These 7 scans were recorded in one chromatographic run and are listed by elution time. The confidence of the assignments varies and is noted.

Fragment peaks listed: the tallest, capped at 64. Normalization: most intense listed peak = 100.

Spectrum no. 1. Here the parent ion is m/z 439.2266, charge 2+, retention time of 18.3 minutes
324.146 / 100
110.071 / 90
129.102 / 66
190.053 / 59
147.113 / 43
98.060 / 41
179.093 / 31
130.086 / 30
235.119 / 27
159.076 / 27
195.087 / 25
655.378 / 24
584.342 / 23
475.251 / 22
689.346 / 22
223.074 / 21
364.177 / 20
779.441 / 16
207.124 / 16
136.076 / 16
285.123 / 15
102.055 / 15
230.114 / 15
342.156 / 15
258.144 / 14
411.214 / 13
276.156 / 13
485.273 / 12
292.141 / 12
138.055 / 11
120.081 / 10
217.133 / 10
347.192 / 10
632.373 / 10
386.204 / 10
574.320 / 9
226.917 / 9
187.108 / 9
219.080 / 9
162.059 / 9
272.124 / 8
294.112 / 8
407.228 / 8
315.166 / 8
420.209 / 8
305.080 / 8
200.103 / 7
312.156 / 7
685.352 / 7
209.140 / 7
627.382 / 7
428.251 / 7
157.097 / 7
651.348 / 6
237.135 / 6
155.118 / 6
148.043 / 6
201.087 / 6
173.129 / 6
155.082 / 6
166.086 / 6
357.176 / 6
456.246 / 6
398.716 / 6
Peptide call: KADIGVAM(ox)G, fair, 75%
Interpreted peaks: y2 223.07, y3 294.11, b3 315.17, b4 428.25, b5 485.27, b6 584.34, b7 655.38, y2-CH4SO 159.08, y3-CH4SO 230.11, y5-CH4SO 386.20, y8-CH4SO 685.35, a7 627.38, parent-CH4SO 2+ 407.23

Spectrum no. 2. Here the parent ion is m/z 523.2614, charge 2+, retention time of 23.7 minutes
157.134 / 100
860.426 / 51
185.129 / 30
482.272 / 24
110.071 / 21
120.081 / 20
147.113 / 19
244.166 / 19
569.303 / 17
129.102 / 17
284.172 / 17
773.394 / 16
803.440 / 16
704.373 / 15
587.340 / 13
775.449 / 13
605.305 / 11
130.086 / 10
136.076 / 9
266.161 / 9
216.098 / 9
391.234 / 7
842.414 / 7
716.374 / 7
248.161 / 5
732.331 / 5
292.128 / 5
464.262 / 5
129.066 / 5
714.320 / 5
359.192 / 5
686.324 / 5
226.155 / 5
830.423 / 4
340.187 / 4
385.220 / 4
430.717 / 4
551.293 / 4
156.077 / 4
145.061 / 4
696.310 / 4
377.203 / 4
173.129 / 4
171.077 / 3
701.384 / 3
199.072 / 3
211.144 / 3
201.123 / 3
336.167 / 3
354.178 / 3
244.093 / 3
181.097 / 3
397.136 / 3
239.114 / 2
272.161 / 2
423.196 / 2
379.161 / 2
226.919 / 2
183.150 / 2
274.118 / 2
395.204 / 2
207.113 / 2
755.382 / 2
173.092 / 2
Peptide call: TNENPLETK, good, 90%
Interpreted peaks: y1 147.11, y2 248.16, y3 377.20, y5 587.34, y6 701.38, y7 830.42, b2 216.10, y1-H2O 129.10, y1-NH3 130.09, y3-H2O 359.19, b2-NH3 199.07

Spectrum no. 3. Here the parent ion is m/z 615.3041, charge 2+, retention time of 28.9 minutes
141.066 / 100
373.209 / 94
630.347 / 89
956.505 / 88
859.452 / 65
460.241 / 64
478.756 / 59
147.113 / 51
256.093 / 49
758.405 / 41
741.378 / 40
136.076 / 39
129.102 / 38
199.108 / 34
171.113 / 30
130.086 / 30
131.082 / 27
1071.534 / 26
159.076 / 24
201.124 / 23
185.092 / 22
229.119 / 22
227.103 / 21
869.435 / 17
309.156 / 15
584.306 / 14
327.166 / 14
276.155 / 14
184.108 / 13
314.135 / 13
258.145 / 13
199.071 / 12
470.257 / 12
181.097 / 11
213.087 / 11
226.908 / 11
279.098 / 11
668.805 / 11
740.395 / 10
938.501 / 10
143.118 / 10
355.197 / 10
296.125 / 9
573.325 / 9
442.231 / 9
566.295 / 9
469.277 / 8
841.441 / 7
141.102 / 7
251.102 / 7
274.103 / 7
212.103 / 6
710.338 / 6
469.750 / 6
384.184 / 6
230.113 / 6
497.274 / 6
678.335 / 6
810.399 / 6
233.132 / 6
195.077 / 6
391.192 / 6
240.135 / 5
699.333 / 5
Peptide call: GTDPTQGLSPEK, firm, 99%
Interpreted peaks: y1 147.11, y2 276.16, y3 373.21, y4 460.24, y5 573.33, y6 630.35, y7 758.41, y8 859.45, y9 956.51, y9 2+ 478.76, y10 1071.53, b2 159.08, b3 274.10, y1-H2O 129.10, y1-NH3 130.09, y2-H2O 258.15, y3-H2O 355.20, y4-H2O 442.23, y7-H2O 740.40, y7-NH3 741.38, y8-H2O 841.44, y9-H2O 938.50, y9-H2O 2+ 469.75, b2-H2O 141.07, b3-H2O 256.09, a2 131.08, internal-GL-CO 143.12, internal-GL 171.11, internal-PT-H2O 181.10, internal-SP 185.09, internal-PT 199.11, internal-LS 201.12, internal-TQ-H2O 212.10, internal-DP 213.09, internal-PE 227.10, internal-TQ 230.11, internal-TDP-H2O 296.13, internal-PTQ-H2O 309.16, internal-TDP 314.14, internal-PTQ 327.17, internal-PTQGL 497.27, internal-PTQGLS 584.31

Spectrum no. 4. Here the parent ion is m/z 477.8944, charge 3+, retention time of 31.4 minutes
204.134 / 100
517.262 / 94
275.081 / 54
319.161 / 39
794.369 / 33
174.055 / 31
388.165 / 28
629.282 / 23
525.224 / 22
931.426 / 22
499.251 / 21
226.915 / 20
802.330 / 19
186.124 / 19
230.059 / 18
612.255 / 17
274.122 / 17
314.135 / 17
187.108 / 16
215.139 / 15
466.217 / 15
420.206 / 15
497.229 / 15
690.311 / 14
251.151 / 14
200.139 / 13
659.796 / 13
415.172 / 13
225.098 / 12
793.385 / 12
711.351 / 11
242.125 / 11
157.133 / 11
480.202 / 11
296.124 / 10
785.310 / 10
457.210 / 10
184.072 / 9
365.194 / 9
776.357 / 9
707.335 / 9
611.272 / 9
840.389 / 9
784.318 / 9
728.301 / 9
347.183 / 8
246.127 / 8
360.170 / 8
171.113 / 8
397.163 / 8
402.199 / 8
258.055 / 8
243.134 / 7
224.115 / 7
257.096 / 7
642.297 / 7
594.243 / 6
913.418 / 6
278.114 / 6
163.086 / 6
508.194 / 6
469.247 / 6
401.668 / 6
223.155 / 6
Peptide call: IC(cam)NLHSW(kyn)PTDGK, good, 90%
Interpreted peaks: y2 204.13, y3 319.16, y4 420.21, y5 517.26, y6 707.34, y7 794.37, y8 931.43, y8 2+ 466.22, y11 2+ 659.80, b2 274.12, b3 388.17, y2-H2O 186.12, y2-NH3 187.11, y4-H2O 402.20, y5-H2O 499.25, y6-NH3 690.31, y7-H2O 776.36, y8-H2O 913.42, y8-H2O 2+ 457.21, a2 246.13, a3 360.17, internal-LH-CO 223.16, internal-HS 225.10, internal-LH 251.15, internal-C(cam)N 275.08, internal-SW(kyn) 278.11, internal-PTD-H2O 296.12, internal-PTD 314.14, internal-NLH 365.19, internal-HSW(kyn)-H2O 397.16, internal-HSW(kyn) 415.17, internal-C(cam)NLH 525.22

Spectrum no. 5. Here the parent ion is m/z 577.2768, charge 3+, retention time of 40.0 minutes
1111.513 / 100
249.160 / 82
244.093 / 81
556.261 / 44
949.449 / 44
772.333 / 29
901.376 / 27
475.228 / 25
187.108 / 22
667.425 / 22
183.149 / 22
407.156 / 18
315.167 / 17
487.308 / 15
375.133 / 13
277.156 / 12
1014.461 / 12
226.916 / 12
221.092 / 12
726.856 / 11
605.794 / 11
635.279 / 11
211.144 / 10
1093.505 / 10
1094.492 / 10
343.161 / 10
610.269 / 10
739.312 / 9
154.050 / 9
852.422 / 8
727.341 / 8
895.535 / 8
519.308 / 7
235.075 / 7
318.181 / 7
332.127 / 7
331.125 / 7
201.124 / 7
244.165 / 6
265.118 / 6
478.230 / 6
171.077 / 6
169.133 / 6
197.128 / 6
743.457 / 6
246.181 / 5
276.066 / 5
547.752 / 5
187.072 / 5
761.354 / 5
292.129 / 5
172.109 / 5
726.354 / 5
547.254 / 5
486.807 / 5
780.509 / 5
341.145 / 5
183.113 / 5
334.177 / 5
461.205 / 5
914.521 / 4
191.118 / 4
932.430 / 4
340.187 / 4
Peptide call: LYGADVPIEHRNSN(deam)GS, good, 90%
Interpreted peaks: y6 635.28, y7 772.33, y8 901.38, y9 1014.46, y10 1111.51, y10 2+ 556.26, y11 2+ 605.79, y14 2+ 727.34, b2 277.16, b3 334.18, y10-H2O 1093.51, y10-NH3 1094.49, y10-H2O 2+ 547.25, y10-NH3 2+ 547.75, a2 249.16, internal-VP-CO 169.13, internal-PI-CO 183.15, internal-AD 187.07, internal-VP 197.13, internal-PI 211.14, internal-YG 221.09, internal-GAD 244.09, internal-YGA 292.13, internal-PIE 340.19, internal-GADV 343.16, internal-YGAD 407.16

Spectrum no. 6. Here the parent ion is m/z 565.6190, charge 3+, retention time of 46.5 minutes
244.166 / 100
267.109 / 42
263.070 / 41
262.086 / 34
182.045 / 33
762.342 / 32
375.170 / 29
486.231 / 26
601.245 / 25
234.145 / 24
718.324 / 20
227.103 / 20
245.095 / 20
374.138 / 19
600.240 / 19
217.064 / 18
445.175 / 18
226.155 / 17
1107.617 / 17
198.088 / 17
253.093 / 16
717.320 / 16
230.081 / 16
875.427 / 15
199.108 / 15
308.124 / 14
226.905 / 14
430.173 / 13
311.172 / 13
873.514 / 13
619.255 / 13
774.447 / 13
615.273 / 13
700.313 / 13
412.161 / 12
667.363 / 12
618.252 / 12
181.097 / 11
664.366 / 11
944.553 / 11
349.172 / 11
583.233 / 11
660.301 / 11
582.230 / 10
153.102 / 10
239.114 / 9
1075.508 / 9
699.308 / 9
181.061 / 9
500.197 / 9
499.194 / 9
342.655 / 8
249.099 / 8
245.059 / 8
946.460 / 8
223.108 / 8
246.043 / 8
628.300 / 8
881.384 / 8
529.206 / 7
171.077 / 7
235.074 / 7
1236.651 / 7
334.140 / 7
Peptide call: N(deam)M(ox)VPQ(deam)YAVVVRSGEK, good, 90%
Interpreted peaks: y7 774.45, y8 873.51, y9 944.55, y10 1107.62, y11 1236.65, y12 2+ 667.36, b2 263.07, b2-H2O 245.06, b2-NH3 246.04, a2 235.07, a3 334.14

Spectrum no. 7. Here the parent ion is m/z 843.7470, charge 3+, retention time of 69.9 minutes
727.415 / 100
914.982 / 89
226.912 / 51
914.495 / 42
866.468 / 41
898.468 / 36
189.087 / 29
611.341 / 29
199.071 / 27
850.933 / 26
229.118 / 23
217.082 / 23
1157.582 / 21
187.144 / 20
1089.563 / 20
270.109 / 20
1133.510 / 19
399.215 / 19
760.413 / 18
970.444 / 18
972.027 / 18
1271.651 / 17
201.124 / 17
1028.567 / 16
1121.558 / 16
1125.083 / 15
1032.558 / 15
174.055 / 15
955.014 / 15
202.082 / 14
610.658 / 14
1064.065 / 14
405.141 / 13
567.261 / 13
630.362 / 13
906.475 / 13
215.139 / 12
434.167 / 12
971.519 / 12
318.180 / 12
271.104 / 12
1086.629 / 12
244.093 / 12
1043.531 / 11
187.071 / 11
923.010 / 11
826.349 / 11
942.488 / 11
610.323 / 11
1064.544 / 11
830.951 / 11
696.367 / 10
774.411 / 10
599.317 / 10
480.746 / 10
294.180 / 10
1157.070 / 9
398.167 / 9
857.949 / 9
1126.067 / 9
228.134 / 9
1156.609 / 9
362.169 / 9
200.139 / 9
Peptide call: DTADW(diox)IALSRIAM(ox)LC(cam)NRAEFK, tentative, 40%
Interpreted peaks: y2 294.18, y15 2+ 898.47, y16 2+ 955.01, y17 2+ 1064.07, y18 2+ 1121.56, y19 2+ 1157.07, b2 217.08, y15-CH4SO 2+ 866.47, y16-CH4SO 2+ 923.01, y18-CH4SO 2+ 1089.56, y19-CH4SO 2+ 1125.08, b2-H2O 199.07, b3-H2O 270.11, a2 189.09, y19 2+ isotope 1157.58

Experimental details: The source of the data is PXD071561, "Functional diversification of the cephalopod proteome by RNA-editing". Species sampled: Doryteuthis pealeii. The study examines how extensive ADAR-mediated RNA editing in the squid Doryteuthis pealeii diversifies its proteome. Recoded peptides were measured by quantitative proteomics, together with acetylation, ADP-ribosylation and ubiquitin enrichments and matching abundance runs, to assess effects on protein stability, localization, modifications and activity. Multi-protease digestion; acetyl-lysine, ADP-ribosylation remnant (snake venom phosphodiesterase) and ubiquitin remnant enrichments with matching abundance runs; LC-MS/MS on an Orbitrap Exploris 480. Proteins were subjected to digestion with trypsin. How were the spectra acquired? On Orbitrap Exploris 480, using HCD.